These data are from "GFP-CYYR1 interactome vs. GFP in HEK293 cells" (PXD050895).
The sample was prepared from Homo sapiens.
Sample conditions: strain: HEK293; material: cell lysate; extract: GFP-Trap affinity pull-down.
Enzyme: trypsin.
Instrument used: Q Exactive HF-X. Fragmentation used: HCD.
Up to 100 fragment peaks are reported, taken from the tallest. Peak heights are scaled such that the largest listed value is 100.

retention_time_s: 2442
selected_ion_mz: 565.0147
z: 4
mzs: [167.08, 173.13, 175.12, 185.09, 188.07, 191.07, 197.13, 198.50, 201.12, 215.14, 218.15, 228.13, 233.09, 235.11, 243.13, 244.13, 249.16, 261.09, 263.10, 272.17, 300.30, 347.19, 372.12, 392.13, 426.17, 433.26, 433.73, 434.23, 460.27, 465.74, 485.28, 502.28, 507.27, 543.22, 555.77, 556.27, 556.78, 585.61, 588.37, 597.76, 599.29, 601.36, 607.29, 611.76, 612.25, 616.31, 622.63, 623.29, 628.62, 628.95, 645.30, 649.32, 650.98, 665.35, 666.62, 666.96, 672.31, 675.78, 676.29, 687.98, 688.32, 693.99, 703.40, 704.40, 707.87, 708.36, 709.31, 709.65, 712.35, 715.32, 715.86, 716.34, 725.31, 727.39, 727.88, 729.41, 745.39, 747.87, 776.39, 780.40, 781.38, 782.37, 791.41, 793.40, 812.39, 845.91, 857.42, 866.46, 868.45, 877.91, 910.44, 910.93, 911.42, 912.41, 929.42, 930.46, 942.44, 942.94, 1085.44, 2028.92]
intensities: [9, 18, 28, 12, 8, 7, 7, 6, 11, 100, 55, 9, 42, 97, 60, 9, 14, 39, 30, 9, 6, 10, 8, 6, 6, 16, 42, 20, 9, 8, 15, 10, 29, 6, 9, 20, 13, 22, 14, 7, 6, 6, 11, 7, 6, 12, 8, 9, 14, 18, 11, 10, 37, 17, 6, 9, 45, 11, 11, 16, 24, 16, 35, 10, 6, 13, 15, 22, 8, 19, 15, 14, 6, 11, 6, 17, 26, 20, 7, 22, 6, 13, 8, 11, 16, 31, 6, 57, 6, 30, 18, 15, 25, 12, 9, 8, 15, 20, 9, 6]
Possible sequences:
1. LEMEMEAARHEHQVM[Oxidation]LMR 50%
2. LEMEMEAARHEHQVMLM[Oxidation]R 45%
The fragments leave the site open.
Measured neutral mass: 2256.030 Da
Ions assigned, taking the likeliest candidate: a2 at 215.14; b2 at 243.13; y16+++ at 672.31; y7-CH4SO++ at 433.73; y14-CH4SO++ at 845.91; y14++ at 877.91; y1 at 175.12; y14+++ at 585.61; y13-CH4SO++ at 780.40; y12++ at 747.87; y15++ isotope at 942.94; y17+++ at 715.32; y15+++ isotope at 628.95; y5 at 665.35; y13++ at 812.39; y15++ at 942.44; y15+++ at 628.62; y6 at 793.40; y4-CH4SO at 502.28; y7++ at 465.74; y7 at 930.46; y11++ at 712.35; internal MEM at 392.13
Probable co-eluting peptide: DFYDKIEAK, 2+, precursor 564.78. Ions: y2 at 218.15; b2 at 263.10; y3 at 347.19; b3 at 426.17; y4 at 460.27; y5 at 588.37; b6 at 782.37; y7 at 866.46